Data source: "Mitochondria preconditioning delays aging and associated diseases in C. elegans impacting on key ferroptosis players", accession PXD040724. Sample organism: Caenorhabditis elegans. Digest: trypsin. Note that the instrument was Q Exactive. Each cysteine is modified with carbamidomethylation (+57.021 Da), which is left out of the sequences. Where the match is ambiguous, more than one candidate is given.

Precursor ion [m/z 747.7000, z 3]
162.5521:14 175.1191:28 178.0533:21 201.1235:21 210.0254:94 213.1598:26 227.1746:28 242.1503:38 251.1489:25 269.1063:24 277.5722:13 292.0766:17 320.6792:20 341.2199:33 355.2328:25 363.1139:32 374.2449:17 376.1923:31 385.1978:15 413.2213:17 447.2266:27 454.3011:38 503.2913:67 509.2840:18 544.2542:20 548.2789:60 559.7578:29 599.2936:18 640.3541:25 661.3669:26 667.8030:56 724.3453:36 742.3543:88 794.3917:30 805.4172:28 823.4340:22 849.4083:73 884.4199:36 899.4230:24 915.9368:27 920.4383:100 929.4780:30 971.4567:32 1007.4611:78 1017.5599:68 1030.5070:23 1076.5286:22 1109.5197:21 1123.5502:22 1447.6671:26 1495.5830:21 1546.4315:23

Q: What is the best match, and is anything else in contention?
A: AGGNIMHLITDFSDEHTVQR [0.99]

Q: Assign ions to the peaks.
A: y1 +R (175.12) | y4 +TVQ (503.29) | y5 +H (640.35) | y5++ (320.68) | y6++ +E (385.20) | y7 +D (884.42) | y8 +S (971.46) | y9++ +F (559.76) | y11++ +TD (667.80) | y12 +I (1447.67) | y12++ (724.35) | y14++ +HL (849.41) | b5 (413.22) | b6 +M (544.25) | b8 +HL (794.39) | b11 +ITD (1123.55) | b17++ (920.44) | y6-H2O++ (376.19) | y19-H2O++ (1076.53)

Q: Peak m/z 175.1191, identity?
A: It is y1 at m/z 175.1191: the last residue (R), charge 1+.

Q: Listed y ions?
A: y1, y4, y5, y6, y7, y8, y9, y11, y12 and y14.

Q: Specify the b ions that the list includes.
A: b5, b6, b8, b11 and b17.